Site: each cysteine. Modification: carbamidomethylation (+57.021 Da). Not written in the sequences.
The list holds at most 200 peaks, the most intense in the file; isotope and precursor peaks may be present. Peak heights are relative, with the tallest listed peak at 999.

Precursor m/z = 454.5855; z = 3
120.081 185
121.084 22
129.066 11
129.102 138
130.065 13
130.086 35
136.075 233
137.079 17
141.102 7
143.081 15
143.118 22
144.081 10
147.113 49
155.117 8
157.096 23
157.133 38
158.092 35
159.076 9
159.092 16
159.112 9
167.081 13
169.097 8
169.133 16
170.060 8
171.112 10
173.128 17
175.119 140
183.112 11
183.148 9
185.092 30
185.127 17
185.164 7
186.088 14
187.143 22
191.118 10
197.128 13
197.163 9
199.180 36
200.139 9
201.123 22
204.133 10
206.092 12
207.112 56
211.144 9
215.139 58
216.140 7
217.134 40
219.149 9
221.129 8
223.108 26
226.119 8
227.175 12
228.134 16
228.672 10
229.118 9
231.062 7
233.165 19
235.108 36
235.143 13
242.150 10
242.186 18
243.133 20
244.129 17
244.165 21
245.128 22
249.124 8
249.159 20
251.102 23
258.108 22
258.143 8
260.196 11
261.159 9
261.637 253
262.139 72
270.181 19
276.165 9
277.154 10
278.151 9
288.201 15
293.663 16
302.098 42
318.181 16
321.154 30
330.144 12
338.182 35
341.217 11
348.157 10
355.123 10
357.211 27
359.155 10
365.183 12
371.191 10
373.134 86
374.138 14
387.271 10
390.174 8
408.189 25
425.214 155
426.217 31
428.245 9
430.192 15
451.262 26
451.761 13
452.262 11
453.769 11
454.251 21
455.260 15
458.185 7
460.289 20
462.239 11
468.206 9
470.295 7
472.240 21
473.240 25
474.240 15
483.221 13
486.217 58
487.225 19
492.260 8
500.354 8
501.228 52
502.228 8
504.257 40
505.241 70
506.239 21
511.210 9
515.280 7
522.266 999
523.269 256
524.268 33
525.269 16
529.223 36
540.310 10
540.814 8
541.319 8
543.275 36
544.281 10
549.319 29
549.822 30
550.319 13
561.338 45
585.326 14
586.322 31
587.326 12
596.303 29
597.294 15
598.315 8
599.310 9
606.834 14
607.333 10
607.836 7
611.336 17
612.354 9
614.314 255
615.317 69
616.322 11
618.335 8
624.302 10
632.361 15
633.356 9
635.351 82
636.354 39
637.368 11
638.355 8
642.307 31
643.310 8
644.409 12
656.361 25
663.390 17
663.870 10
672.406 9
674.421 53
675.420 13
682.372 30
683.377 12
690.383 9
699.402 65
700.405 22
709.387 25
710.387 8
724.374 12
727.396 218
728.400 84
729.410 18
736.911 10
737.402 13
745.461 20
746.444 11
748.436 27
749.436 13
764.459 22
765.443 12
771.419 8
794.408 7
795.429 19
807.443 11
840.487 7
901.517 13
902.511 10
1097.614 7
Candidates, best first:
* IKDDAALLPSYR (98%)
Formula: C61H100N16O19 | Theoretical neutral mass: 1360.7351 Da | Observed mass: 1360.735 Da | Order taken from the database: I1-K2
Fragment assignments: 136.08 is imm Y, 137.08 is imm Y 13C, 143.08 is internal-AA, 157.10 is internal-PS-CO, 157.13 is internal-AL-CO, 158.09 is y1-NH3, 167.08 is internal-PS-H2O, 175.12 is y1, 183.15 is internal-LP-CO, 185.09 is internal-PS, 185.13 is internal-AL, 199.18 is internal-LL-CO, 211.14 is internal-LP, 223.11 is internal-SY-CO, 227.18 is internal-LL, 231.06 is internal-DD, 242.19 is b2, 244.13 is internal-KD, 251.10 is internal-SY, 258.11 is internal-DAA, 261.64 is y4++, 262.14 is y4++ 13C, 302.10 is internal-DDA, 318.18 is y5++, 321.15 is y2-NH3, 330.14 is internal-PSY-H2O, 338.18 is y2, 348.16 is internal-PSY, 357.21 is b3, 359.16 is internal-KDD, 371.19 is internal-DAAL, 373.13 is internal-DDAA, 374.14 is internal-DDAA 13C, 408.19 is y3-NH3, 425.21 is y3, 426.22 is y3 13C, 430.19 is internal-KDDA, 472.24 is b4, 504.26 is y4-H2O, 505.24 is y4-NH3, 506.24 is y4-NH3 13C, 515.28 is a5, 522.27 is y4, 523.27 is y4 13C, 524.27 is y4 13C2, 525.27 is y4 13C3, 543.28 is b5, 544.28 is b5 13C, 586.32 is a6, 587.33 is a6 13C, 596.30 is b6-H2O, 614.31 is b6, 615.32 is b6 13C, 616.32 is b6 13C2, 635.35 is y5, 636.35 is y5 13C, 699.40 is a7, 700.41 is a7 13C, 709.39 is b7-H2O, 710.39 is b7-H2O 13C, 727.40 is b7, 728.40 is b7 13C, 748.44 is y6, 749.44 is y6 13C, 840.49 is b8

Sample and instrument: Digested with trypsin. MS instrument: Q Exactive HF | fragmentation: HCD.